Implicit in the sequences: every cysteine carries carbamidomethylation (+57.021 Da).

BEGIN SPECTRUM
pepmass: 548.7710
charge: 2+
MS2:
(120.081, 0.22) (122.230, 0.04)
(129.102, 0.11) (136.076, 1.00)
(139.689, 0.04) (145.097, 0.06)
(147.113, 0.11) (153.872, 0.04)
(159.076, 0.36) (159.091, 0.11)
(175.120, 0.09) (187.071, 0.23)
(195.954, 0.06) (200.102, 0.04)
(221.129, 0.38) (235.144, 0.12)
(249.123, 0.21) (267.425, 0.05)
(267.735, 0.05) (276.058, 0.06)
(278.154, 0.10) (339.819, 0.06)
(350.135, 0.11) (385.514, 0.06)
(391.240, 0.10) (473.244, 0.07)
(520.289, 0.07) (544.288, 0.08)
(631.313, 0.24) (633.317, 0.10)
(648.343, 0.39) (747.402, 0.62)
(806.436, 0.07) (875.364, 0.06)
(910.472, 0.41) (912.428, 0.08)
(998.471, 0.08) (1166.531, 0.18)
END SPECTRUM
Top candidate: DAYVQELMK
Est. probability: 0.99
Monoisotopic mass: 1095.5270 Da
Explained intensity: 62%
Protein match: Fucosyltransferase (LOC113494688, A0A7E5VKS1)
Position in protein: 227-235
Organism: Trichoplusia ni
Neutral mass: 1095.527 Da
Residues the ladder does not order: D1-A2
Identified fragments: y1-H2O (129.102); imm. Y (136.076); y1 (147.113); a2 (159.076); b2 (187.071); y2 (278.154); b3 (350.135); y3 (391.240); y4 (520.289); y5-NH3 (631.313); y5 (648.343); y6 (747.402); y7 (910.472)

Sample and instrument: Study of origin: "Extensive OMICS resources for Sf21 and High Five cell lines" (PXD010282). Species in the dataset: Spodoptera frugiperda and Trichoplusia ni. Recorded for this sample: strain: High Five; material: cells; extract: tryptic peptides, high pH reversed-phase prefractionated; method: MaxQuant Andromeda peak list, HCD FTMS. Proteins were proteolysed with trypsin. Peaks come from MaxQuant's processed lists, in which most multiply charged fragments are given as 1+.